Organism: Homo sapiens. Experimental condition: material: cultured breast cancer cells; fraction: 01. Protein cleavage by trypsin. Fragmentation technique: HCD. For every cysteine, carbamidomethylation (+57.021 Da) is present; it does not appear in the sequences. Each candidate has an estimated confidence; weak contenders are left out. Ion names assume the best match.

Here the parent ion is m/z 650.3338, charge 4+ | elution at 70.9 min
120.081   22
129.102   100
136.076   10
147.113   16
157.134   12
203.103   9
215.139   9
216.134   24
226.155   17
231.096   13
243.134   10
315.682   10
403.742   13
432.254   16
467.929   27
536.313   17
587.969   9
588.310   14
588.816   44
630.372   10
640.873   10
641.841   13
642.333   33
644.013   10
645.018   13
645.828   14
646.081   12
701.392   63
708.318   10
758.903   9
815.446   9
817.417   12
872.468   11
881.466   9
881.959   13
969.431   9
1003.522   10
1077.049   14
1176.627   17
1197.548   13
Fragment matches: y1 147.113; y7²⁺ 403.742; y8²⁺ 432.254; y11 1176.627; y11²⁺ 588.816; y13²⁺ 701.392; y13³⁺ 467.929; y14²⁺ 758.903; y15²⁺ 815.446; y16²⁺ 872.468; y18²⁺ 1003.522; y19²⁺ 1077.049; b2 216.134; b6 708.318; b8 969.431; b10 1197.548; y1-H2O 129.102; precursor-H2O⁴⁺ 645.828; precursor-NH3⁴⁺ 646.081; int TE-CO 203.103; int PK 226.155; int TE 231.096; imm(F) 120.081; imm(Y) 136.076
Assignment: SKTEFDFNIDPKPSEGPGTKYLK (very strong)
Modifications: none
Molecular formula: C118H180N28O38
Calculated mass: 2597.3013 Da
Error: +1.8 ppm
Share of listed intensity explained: 71%
Protein match: Cyclin-dependent kinase-like 5 (CDKL5, O76039)
Position in protein: 413-435
Taxon: Homo sapiens
Observed mass: 2597.306 Da
Order taken from the database: S1-K2, T3-E4, P11-K12, P13-E15, P17-L22